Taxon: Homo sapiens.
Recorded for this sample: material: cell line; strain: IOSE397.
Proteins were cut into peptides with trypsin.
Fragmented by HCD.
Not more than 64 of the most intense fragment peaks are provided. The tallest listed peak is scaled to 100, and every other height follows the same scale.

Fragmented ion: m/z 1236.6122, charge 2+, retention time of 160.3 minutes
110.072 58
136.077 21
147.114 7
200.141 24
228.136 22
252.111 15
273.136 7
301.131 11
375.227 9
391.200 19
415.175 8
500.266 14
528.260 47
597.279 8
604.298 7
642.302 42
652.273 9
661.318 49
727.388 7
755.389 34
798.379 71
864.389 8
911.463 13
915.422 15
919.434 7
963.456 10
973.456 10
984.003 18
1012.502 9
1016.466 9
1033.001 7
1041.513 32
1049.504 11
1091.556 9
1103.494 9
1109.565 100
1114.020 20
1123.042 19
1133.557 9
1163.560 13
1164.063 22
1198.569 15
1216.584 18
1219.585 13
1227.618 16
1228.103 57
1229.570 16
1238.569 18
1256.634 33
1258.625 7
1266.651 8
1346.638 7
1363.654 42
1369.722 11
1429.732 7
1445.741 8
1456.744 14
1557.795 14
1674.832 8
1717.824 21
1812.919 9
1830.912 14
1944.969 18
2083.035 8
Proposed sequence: NLYHNLC(+57.02)TSLFPTIHGNDEVK
Confidence: very strong
PTMs: carbamidomethylation on C7; Calculated monoisotopic mass: 2471.1903 Da; Precursor error: +7.9 ppm; Matched intensity: 85%; Cleavages seen: 18 of 20; Order taken from the database: N1-L2, N17-D18
Ions assigned:
ion	m/z
y1	147.11
y3	375.23
y5	604.30
y6	661.32
y7	798.38
y8	911.46
y9	1012.50
y10	1109.57
y11	1256.63
y12	1369.72
y13	1456.74
y14	1557.80
y15	1717.82
y16	1830.91
y17	1944.97
y18^2	1041.51
y19^2	1123.04
b2	228.14
b3	391.20
b4	528.26
b5	642.30
b6	755.39
b7	915.42
b8	1016.47
b9	1103.49
b10	1216.58
b11	1363.65
b14	1674.83
b18^2	1049.50
b19^2	1114.02
b20^2	1163.56
y10-H2O	1091.56
y16-H2O	1812.92
y18-NH3^2	1033.00
b10-H2O	1198.57
b11-NH3	1346.64
a2	200.14
a4	500.27
a6	727.39
parent-NH3^2	1228.10
int(HN)	252.11
int(YH-CO)	273.14
int(YH)	301.13
int(YHN)	415.18
Imm-H	110.07
Imm-Y	136.08
b20^2 iso1	1164.06